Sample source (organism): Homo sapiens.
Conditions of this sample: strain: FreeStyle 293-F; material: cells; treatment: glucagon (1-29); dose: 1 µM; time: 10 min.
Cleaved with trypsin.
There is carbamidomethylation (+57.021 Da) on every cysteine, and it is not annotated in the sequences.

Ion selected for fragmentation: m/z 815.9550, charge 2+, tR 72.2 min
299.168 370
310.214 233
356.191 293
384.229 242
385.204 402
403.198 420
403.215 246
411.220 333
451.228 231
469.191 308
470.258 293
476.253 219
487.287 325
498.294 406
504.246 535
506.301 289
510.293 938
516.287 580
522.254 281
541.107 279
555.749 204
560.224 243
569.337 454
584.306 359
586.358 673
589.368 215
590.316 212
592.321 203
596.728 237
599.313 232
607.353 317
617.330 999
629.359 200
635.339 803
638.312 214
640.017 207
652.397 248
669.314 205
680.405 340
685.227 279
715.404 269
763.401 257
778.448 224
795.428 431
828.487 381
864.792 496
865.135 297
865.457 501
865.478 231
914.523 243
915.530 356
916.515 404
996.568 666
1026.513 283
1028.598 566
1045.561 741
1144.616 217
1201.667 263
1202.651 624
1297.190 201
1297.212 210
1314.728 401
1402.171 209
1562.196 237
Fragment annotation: 617.330 (b6-H2O); 510.293 (internal PLAEV); 635.339 (b6); 1045.561 (b10); 586.358 (y6); 996.568 (y10); 516.287 (b5-H2O); 569.337 (y6-NH3); 916.515 (b9); 1314.728 (b13); 487.287 (y5); 356.191 (internal GLNA); 470.258 (y5-NH3); 715.404 (y7); 1201.667 (b12); 1144.616 (b11)
What it could be: {"LGLSYTPLAEVGLNAL": "90%"}
Mods: none | Chemical formula: C75H123N17O23 | Cleavages seen: 6 of 15 | Observed mass: 1629.895 Da